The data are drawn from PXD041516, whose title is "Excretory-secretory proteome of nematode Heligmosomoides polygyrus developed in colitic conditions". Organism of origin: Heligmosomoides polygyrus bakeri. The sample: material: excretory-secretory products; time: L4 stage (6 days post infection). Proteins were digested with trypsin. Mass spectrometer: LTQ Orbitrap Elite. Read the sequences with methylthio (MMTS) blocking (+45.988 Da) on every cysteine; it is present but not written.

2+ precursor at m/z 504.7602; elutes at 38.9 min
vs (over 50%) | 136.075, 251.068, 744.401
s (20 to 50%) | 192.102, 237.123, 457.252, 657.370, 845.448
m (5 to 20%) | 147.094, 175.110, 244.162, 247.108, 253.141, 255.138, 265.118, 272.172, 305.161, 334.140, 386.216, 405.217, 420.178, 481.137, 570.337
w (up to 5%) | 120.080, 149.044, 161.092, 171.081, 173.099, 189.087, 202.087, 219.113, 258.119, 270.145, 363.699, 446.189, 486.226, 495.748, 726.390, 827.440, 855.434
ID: YTSSLANPR
How sure: high, 99%
Mods: none
Formula: C43H69N13O15
Mass error: +2.2 ppm
Explained intensity: 67%
Cleavages seen: 7 of 8
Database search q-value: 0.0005
Precursor neutral mass: 1007.506 Da
Residues the ladder does not order: P8-R9
Explained peaks:
| m/z | ion |
|---|---|
| 136.08 | Imm-Y |
| 161.09 | int TS-CO |
| 189.09 | int TS |
| 237.12 | a2 |
| 247.11 | b2-H2O |
| 265.12 | b2 |
| 272.17 | y2 |
| 334.14 | b3-H2O |
| 363.70 | y7-H2O++ |
| 386.22 | y3 |
| 457.25 | y4 |
| 570.34 | y5 |
| 657.37 | y6 |
| 726.39 | y7-H2O |
| 744.40 | y7 |
| 827.44 | y8-H2O |
| 845.45 | y8 |